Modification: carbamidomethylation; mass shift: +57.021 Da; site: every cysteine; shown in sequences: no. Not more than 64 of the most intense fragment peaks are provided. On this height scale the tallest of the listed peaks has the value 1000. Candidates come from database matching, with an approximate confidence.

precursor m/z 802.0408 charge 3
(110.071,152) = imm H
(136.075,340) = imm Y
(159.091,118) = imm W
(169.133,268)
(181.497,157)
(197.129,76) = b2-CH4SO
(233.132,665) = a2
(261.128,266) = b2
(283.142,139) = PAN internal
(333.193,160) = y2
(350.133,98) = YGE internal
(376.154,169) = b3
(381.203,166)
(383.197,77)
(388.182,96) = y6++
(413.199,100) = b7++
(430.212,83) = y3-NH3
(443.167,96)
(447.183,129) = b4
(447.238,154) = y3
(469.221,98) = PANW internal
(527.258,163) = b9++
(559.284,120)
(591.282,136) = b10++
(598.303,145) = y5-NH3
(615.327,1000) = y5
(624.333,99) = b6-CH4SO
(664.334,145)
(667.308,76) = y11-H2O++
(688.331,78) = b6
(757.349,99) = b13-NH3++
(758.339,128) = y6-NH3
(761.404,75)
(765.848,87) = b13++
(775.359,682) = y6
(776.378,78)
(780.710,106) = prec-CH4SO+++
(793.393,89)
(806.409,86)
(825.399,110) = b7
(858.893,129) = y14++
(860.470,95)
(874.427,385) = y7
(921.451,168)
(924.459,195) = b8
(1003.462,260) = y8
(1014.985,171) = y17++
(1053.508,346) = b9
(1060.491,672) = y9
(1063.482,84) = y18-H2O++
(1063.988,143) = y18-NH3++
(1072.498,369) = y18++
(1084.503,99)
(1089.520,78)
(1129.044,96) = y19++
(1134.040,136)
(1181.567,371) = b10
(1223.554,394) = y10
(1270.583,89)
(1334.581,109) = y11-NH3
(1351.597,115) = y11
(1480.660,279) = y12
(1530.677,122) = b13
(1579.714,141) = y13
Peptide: M[+15.9949]LDALQHVEQYGEVCPANWK
Reliability: very high, 99%
Monoisotopic mass: 2403.0988 Da; Precursor error: +0.8 ppm; Explained intensity: 83%; Protein match: Alkyl hydroperoxide reductase/ Thiol specific antioxidant/ Mal allergen, putative (TGME49_217890, A0A125YNG8)

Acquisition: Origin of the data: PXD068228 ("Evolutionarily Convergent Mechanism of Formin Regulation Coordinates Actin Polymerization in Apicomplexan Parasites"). This one is from Toxoplasma gondii ME49. The peptides result from digestion with trypsin. Run on Orbitrap Eclipse.